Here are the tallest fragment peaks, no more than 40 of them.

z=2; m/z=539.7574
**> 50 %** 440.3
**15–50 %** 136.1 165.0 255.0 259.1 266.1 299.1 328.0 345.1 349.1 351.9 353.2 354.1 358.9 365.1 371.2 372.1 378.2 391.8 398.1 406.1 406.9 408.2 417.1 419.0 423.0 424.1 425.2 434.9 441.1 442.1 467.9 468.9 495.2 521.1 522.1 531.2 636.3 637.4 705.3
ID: FQS(ph)PVPAPR
Match confidence: high
Modifications: phosphorylation on S3 | Calculated monoisotopic mass: 1077.5008 Da | Precursor error: -0.6 ppm | Bonds covered: 2 of 8 | Protein: Pleckstrin homology-like domain family B member 1 (Phldb1, Q6PDH0) | Protein's organism: Mus musculus
Peaks accounted for:
  440.3 y4
  636.3 y6
  705.3 y7-H3PO4
  353.2 y7-H3PO4(2+)
  259.1 b2-NH3
  345.1 b3-H3PO4
  425.2 b3-H2O
  522.1 b4-H2O
  441.1 y4+i
  637.4 y6+i

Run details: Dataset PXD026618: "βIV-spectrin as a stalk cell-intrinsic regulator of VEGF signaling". The sample was taken from Mus musculus. Experimental condition: material: endothelial cells; extract: phosphopeptide enrichment, Fe-NTA. The experiment used Orbitrap Fusion Lumos as its mass spectrometer. Expect fragment mass errors of up to 0.5 m/z.